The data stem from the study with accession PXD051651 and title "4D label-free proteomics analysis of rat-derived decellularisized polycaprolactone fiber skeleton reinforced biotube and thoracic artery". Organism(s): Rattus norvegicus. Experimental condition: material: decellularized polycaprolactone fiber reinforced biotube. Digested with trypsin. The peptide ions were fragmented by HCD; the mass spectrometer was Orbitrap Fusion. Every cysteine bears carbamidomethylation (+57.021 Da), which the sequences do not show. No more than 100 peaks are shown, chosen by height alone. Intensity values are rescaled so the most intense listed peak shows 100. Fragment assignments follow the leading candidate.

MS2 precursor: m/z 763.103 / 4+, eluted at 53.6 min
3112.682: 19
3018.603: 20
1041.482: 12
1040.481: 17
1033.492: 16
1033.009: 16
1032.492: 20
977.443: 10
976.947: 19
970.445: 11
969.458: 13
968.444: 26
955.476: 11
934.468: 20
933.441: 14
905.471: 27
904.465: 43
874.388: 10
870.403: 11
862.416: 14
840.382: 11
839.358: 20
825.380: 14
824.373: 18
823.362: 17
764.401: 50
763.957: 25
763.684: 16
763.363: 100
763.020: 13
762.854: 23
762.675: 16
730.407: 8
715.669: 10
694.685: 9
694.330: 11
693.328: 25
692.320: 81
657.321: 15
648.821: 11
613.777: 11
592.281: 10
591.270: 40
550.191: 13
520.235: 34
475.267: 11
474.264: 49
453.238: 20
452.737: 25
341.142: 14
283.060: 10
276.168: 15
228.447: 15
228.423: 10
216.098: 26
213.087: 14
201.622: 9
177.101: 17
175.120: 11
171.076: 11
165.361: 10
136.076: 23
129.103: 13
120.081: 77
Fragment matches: y1 = 175.120, y2 = 276.168, y4 = 520.235, y5 = 591.270, y6 = 692.320, y7 = 823.362, y8 = 970.445, b2 = 216.098, b15^2+ = 870.403, b18^2+ = 1040.481, b7-NH3 = 824.373, PDQ internal = 341.142, immonium F = 120.081, y6 M+1 = 693.328, y6 M+2 = 694.330, b7-NH3 M+1 = 825.380
Assignment: SQEM[+15.9949]VHLVNKEPTETPDQFMTADETR
Certainty: 65%
Competing matches: SQEMVHLVNKEPTETPDQFM[+15.9949]TADETR [25%]
The peaks do not settle the modification site.
From protein: CD44 antigen (Cd44, P26051)
Taxon: Rattus norvegicus